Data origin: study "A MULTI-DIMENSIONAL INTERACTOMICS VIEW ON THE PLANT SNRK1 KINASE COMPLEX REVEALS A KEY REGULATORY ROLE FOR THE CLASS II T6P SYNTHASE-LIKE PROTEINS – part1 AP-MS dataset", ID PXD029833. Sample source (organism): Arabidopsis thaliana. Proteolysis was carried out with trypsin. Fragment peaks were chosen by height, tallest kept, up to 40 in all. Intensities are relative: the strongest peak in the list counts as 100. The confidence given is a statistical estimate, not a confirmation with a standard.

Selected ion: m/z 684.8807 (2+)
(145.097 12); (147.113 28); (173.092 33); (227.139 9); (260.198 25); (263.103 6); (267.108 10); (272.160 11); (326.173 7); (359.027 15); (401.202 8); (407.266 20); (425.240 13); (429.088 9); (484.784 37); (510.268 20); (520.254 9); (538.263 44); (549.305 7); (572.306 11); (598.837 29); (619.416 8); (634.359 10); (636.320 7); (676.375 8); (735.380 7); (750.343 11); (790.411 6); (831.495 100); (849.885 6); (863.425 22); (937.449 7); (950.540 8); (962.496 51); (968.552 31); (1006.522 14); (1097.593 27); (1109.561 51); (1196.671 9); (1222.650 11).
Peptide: TAVEHPDIVFLK (99%)
Mods: none
Molecular formula: C64H101N15O18
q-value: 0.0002
Order taken from the database: P6-D7
Peaks accounted for: y7 (831.50), b9 (962.50), b10 (1109.56), b5 (538.26), y8²⁺ (484.78), b2 (173.09), y8 (968.55), y10²⁺ (598.84), y1 (147.11), y9 (1097.59), y2 (260.20), b8 (863.43), y3 (407.27), a5 (510.27), int(PDIV) (425.24), a2 (145.10), int(PDIVF) (572.31), b3 (272.16), b11 (1222.65), b7 (750.34), y11²⁺ (634.36), int(EH) (267.11), y10 (1196.67), b5-H2O (520.25), y5 (619.42), precursor-NH3²⁺ (676.38), b4 (401.20), y8-H2O (950.54), y9²⁺ (549.31), int(PDI) (326.17)